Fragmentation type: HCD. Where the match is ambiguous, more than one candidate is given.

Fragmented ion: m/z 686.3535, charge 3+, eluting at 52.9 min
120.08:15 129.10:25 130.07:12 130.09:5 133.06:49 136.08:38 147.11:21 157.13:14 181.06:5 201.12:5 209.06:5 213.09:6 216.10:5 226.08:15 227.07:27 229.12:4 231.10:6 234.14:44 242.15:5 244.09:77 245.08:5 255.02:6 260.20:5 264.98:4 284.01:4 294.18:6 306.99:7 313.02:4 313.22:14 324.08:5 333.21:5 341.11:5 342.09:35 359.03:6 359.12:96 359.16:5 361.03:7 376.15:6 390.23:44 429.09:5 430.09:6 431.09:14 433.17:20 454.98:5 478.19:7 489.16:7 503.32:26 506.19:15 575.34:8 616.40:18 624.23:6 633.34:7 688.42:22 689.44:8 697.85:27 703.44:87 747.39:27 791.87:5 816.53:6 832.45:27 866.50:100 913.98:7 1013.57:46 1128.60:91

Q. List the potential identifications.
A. MAILVGTDQDFYSLLGVSK (confidence 90%)

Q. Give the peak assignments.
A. {"147.11": "y1", "234.14": "y2", "333.21": "y3", "390.23": "y4", "503.32": "y5", "616.40": "y6", "703.44": "y7", "866.50": "y8", "1013.57": "y9", "1128.60": "y10", "129.10": "y1-H2O", "130.09": "y1-NH3", "201.12": "int(SL)", "216.10": "int(DQ-CO)", "244.09": "int(DQ)", "359.12": "int(DQD)", "506.19": "int(DQDF)", "120.08": "immonium F", "136.08": "immonium Y"}

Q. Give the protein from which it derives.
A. DnaJ homolog subfamily C member 10 (DNAJC10, Q8IXB1), residues 26 to 44.